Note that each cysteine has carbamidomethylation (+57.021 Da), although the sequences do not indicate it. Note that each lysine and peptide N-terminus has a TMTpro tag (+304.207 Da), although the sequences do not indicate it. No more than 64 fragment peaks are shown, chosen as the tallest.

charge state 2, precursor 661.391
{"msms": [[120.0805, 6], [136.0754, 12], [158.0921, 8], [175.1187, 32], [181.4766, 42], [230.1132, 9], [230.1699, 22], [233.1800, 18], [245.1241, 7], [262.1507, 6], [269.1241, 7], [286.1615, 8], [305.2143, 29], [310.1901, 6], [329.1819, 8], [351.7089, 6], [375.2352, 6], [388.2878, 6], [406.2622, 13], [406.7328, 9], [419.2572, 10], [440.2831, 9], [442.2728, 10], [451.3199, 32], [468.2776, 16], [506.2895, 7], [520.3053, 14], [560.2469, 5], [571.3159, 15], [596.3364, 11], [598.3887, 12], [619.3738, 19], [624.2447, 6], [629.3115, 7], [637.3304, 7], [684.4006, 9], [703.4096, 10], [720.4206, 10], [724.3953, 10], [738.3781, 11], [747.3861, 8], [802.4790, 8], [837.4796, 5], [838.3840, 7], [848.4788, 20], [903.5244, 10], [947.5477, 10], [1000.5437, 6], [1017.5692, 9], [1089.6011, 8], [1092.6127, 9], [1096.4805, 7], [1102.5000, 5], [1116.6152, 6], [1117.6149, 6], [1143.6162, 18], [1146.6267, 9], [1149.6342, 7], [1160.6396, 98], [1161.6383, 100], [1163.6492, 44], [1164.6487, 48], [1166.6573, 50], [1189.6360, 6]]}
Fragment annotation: 175.12 [y1 +R], 262.15 [y2 +S], 375.24 [y3 +L], 703.41 [y6 +TQV], 802.48 [y7 +V], 903.52 [y8 +T], 419.26 [b1 +N], 520.31 [b2 +T], 619.37 [b3 +V], 720.42 [b4 +T], 848.48 [b5 +Q], 947.55 [b6 +V], 158.09 [y1-17], 245.12 [y2-17], 305.21 [whole tag]
What it could be: {"NTVTQVLSR": "very strong, 99%"}
Formula: C50[13C]7H101N15[15N]2O18
Calculated mass: 1320.7686 Da
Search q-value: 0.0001
Precursor neutral mass: 1320.767 Da

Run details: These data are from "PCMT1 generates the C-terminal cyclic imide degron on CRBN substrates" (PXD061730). The study's record names Homo sapiens and Mus musculus. Sample details: run type: fraction series; material: hippocampus; tmt channels: wild type and Crbn knockout mice (4 each); fraction: 14. Proteolytic enzyme: trypsin. The instrument was Orbitrap Eclipse, and the fragmentation method was HCD.